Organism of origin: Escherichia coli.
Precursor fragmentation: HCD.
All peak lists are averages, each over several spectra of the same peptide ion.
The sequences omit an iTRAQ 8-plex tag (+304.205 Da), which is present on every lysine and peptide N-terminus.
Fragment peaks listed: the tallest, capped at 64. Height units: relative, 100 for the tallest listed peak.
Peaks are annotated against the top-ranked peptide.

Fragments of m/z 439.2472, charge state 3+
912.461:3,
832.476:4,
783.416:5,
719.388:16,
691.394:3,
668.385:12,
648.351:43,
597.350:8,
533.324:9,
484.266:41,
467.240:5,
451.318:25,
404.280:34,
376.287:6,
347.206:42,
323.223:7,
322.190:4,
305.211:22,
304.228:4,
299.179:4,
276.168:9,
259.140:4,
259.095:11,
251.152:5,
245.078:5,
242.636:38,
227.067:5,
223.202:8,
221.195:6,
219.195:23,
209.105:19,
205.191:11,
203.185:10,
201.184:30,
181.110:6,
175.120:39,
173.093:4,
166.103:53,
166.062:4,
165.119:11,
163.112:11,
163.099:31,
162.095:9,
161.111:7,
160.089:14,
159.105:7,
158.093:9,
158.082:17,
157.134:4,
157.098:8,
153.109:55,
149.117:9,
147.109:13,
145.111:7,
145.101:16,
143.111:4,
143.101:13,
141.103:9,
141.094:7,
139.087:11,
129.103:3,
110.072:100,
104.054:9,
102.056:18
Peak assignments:
102.056 immonium E
110.072 immonium H
145.101 internal-AT-CO
158.093 y1-NH3
173.093 internal-AT
175.120 y1
181.110 internal-HA-CO
209.105 internal-HA
227.067 internal-ED-H2O
242.636 y4++
245.078 internal-ED
251.152 internal-LH
259.140 y2-NH3
276.168 y2
299.179 y5++
305.211 whole tag
322.190 internal-ALH
347.206 y3
376.287 a1
404.280 b1
467.240 y4-NH3
484.266 y4
533.324 b2
597.350 y5
648.351 b3
668.385 y6
691.394 a4
719.388 b4
783.416 y7
832.476 b5
912.461 y8
Interpretation: VEDALHATR
Confidence in the match: 0.99
Competing matches: none found
Chemical formula: C49[13C]7H94N17[15N]O18 | Theoretical neutral mass: 1314.7199 Da | Share of listed intensity explained: 54% | Backbone bonds with an ion: 8 of 8 | Source protein: Chaperonin GroEL (groEL, P0A6F5) | Residues: 396-404 | Organism: Escherichia coli | Residues whose order the peaks leave open: none